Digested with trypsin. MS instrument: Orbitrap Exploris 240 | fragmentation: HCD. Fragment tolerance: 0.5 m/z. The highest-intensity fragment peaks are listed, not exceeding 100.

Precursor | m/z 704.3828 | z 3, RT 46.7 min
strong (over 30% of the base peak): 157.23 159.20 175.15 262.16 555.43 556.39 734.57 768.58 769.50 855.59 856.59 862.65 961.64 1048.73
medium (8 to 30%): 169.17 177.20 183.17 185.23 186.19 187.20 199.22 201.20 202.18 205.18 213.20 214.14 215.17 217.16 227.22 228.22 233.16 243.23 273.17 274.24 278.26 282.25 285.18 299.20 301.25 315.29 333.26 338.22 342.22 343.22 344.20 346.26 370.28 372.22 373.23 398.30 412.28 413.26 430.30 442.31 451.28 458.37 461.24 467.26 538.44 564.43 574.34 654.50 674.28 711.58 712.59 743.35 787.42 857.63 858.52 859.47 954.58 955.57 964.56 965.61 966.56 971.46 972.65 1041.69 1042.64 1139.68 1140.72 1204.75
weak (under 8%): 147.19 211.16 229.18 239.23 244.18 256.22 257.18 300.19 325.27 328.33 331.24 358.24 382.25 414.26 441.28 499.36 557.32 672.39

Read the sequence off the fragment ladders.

With a charge of 3+, the precursor at m/z 704.3828 amounts to 2110.127 Da as a neutral molecule.

y series, C-terminal end first, starting from the mass of water plus a proton (19.018):
y1 175.15: +156.13 = R
y2 274.24: +99.09 = V
y4 458.37: +184.13 = a mass that would fit A + L/I, or P + S
y5 555.43: +97.06 = P
y6 654.50: +99.07 = V
y7 711.58: +57.08 = G
y8 768.58: +57.00 = G
y9 855.59: +87.01 = S
y10 954.58: +98.99 = V
y11 1041.69: +87.11 = S
y12 1140.72: +99.03 = V
Subtracting the last y ion from MH+: 970.41 = a gap that this step does not resolve

Beginning at a proton (1.007), read the b ions from the N-terminus:
b2 185.23: +184.22 = a mass that would fit A + L/I, or P + S
b(n) 299.20: +113.97 = perhaps N, or G + G
b(n) 398.30: +99.10 = V
b(n) 499.36: +101.06 = T
b(n) 743.35: +243.99 = a mass that would fit D + E, or F + P, or L/I + M, or M(+15.99) + P
b(n) 858.52: +115.17 = D
b(n) 971.46: +112.94 = L/I

Sequence with mass gaps: <184.22><113.97>VT<243.99>DLVSVSGGVP<184.13>VR. Each L may be isoleucine.

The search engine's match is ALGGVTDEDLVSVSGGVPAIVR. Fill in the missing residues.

- AL: calculated 184.121, observed 184.22
- GG: calculated 114.043, observed 113.97
- DE: calculated 244.070, observed 243.99
- AI: calculated 184.121, observed 184.13
Calculated mass 2110.127 Da; observed 2110.127 Da.

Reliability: 0.99
Assigned peaks:
- 157.23: a(2) or y(1)-18
- 175.15: y(1)
- 185.23: b(2)
- 256.22: y(2)-18
- 257.18: y(2)-17
- 274.24: y(2)
- 278.26: y(5)(2+)
- 299.20: b(4)
- 370.28: y(3)-17 or a(5)
- 398.30: b(5)
- 441.28: y(4)-17
- 458.37: y(4)
- 499.36: b(6)
- 538.44: y(5)-17
- 555.43: y(5)
- 556.39: y(5) iso1
- 654.50: y(6)
- 672.39: b(14)(2+)
- 711.58: y(7)
- 712.59: y(7) iso1
- 743.35: b(8)
- 768.58: y(8)
- 769.50: y(8) iso1
- 855.59: y(9)
- 856.59: y(9) iso1
- 858.52: b(9)
- 859.47: b(9) iso1
- 954.58: y(10)
- 955.57: y(10) iso1
- 971.46: b(10)
- 972.65: b(10) iso1
- 1041.69: y(11)
- 1042.64: y(11) iso1
- 1139.68: b(12)-18
- 1140.72: y(12)